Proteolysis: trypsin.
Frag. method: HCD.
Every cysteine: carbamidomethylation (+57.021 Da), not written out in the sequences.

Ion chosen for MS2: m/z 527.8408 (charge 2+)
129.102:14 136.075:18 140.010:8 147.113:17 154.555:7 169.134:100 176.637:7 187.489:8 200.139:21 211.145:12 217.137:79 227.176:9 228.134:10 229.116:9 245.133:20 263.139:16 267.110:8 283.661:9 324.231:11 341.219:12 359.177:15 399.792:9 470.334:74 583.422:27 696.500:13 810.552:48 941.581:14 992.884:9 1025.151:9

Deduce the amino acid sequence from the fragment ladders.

Neutral precursor mass: 1053.667 Da, from m/z 527.8408 at charge 2+.

y ladder, starting at 19.018 for water plus a proton, read from the C-terminus:
y1 147.113: +128.095 = K
y? 470.334: +323.221 = an unread stretch
y? 583.422: +113.088 = L/I
y? 696.500: +113.078 = L/I
y? 810.552: +114.052 = N
y? 941.581: +131.029 = M
Step from the final y ion to the whole peptide (MH+): 113.09 = L/I

The b series goes from the N-terminus, and its starting value is a proton (1.007):
b2 245.133: +244.126 = a gap (could be F + P, or L/I + M, in either order)
b3 359.177: +114.044 = N

Result: LMNLL<gap 323.221>K, incomplete where a mass is shown. Read L as L or I.

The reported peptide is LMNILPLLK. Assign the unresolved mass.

Gap 323.221 -> PLL (323.221)
Total: 1053.662 Da calculated, 1053.667 Da from the precursor.

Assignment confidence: 0.99
What each peak is: y1-H2O (129.102), y1 (147.113), int. NI-CO (200.139), int. LP (211.145), a2 (217.137), int. IL (227.176), int. NI (228.134), b2 (245.133), int. ILP (324.231), int. NIL (341.219), b3 (359.177), y4 (470.334), y5 (583.422), y6 (696.500), y7 (810.552), y8 (941.581)